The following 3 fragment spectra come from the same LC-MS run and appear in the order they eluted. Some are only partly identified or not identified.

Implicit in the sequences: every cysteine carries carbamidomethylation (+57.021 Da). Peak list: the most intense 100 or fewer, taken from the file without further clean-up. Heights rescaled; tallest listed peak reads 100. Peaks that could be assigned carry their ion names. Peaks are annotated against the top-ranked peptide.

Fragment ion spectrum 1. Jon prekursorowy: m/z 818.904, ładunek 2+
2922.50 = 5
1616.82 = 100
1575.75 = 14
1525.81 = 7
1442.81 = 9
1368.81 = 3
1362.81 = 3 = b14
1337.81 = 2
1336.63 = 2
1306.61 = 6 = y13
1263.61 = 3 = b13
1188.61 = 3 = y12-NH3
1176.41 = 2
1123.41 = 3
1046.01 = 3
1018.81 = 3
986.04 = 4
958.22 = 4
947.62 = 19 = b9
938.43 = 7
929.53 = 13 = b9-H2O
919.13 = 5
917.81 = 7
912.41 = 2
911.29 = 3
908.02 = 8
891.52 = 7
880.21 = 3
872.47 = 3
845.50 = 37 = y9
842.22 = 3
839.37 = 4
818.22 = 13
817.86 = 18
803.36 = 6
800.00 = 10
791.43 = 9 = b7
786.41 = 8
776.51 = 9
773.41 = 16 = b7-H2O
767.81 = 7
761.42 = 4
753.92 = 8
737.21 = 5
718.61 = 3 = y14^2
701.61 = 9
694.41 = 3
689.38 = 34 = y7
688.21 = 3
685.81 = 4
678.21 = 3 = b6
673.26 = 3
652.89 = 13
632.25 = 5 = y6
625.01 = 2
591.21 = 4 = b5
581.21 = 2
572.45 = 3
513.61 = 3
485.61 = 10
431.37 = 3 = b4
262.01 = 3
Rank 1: SLETCSIGVGGDSVVR isolated at M+1
ID confidence: very high, 99%
Could also be: nothing close

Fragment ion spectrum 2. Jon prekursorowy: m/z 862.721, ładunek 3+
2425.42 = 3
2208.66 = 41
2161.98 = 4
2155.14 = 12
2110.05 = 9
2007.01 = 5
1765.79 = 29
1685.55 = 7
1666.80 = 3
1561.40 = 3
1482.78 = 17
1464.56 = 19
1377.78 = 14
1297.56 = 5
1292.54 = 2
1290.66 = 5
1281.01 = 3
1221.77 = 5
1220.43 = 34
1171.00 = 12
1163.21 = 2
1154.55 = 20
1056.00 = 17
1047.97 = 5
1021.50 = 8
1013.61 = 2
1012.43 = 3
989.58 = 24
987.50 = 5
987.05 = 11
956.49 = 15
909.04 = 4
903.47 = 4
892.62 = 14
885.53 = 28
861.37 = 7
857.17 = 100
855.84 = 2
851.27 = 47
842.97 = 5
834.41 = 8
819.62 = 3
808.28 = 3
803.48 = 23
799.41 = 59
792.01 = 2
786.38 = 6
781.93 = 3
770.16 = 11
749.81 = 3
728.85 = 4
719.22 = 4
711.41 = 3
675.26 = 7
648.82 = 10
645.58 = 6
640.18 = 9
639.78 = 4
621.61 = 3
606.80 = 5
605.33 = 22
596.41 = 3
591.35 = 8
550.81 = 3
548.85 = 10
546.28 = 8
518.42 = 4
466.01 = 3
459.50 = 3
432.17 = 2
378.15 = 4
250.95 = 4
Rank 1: none found

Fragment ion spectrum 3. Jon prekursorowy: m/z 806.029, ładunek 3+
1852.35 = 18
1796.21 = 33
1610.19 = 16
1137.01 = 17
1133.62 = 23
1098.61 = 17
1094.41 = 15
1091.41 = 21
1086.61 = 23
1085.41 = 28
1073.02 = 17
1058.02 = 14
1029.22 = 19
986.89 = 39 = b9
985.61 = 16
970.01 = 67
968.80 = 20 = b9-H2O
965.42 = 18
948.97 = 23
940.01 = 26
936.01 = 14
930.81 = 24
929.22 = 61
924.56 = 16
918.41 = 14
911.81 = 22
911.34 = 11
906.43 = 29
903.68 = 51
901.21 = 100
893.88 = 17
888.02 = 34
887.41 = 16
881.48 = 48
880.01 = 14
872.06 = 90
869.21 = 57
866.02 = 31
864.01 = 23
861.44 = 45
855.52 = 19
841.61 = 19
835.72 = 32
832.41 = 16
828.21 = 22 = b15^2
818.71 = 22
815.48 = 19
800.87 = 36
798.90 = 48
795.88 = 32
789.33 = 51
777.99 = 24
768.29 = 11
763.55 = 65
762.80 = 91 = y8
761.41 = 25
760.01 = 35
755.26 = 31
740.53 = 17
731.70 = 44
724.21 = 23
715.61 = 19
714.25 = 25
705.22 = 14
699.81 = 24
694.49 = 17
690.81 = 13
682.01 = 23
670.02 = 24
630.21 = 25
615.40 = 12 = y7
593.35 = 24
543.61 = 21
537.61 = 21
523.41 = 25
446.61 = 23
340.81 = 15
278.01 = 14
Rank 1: MDGFSFMLGDMN(deam)GSYFGAGALAR
ID confidence: moderate, 75%
Could also be: another sequence or form, very low, 25%

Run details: Origin (species): Desulfonema magnum str. Montpellier. Conditions of this sample: material: cells; medium: phenylacetate; extract: whole-cell lysate, in-solution tryptic digest (shotgun). Digestion: trypsin. The mass spectrometer was Bruker Daltonics amaZon series. Expect fragment mass errors of up to 0.5 m/z.